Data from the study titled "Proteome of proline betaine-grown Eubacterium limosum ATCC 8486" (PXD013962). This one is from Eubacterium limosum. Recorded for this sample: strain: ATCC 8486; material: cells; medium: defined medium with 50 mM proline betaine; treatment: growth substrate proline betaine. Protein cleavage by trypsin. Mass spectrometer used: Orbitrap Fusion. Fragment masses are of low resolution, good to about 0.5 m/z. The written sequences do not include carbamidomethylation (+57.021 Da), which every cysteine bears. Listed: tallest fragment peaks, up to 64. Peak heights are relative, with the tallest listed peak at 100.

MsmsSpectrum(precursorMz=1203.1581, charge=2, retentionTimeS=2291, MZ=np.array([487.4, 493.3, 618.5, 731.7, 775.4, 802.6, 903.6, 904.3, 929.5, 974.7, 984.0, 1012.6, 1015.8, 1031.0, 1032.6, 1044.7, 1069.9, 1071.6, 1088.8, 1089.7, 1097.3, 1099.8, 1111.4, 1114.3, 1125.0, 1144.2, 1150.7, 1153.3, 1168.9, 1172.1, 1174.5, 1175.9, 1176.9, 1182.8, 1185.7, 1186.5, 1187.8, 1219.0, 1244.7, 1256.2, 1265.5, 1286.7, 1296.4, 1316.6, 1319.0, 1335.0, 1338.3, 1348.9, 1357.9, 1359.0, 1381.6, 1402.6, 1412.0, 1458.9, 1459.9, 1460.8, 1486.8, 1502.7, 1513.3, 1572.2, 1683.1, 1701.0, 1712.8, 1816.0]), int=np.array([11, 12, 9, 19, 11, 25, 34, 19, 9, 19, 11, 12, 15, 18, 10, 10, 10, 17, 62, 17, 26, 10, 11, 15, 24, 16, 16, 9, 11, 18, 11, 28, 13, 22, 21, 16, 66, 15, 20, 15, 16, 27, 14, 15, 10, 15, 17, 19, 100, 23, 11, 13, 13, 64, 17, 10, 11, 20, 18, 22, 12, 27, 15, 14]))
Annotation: {"487.4": "y4", "618.5": "y5 +M", "731.7": "y6 +I", "802.6": "y7 +A", "903.6": "y8 +T", "974.7": "y9 +A", "1088.8": "y10 +N", "1187.8": "y11 +V", "1357.9": "y13 +GL", "1458.9": "y14 +T", "1572.2": "y15 +L", "1701.0": "y16 +E", "1816.0": "y17 +D", "1015.8": "y19++ +TI", "1097.3": "y20++ +Y", "1502.7": "b14", "1071.6": "y10-NH3", "929.5": "b8-H2O", "1089.7": "y10 13C", "1359.0": "y13 13C", "1459.9": "y14 13C"}
Proposed peptide: VLYTIDELTGLVNATAIMRPSK
Probability: 99%
Modified residues: none
Theoretical neutral mass: 2404.3036 Da
Cleavages seen: 15 of 21
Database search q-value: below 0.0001
Residues the ladder does not order: V1-L2, T4-I5, G10-L11, R19-K22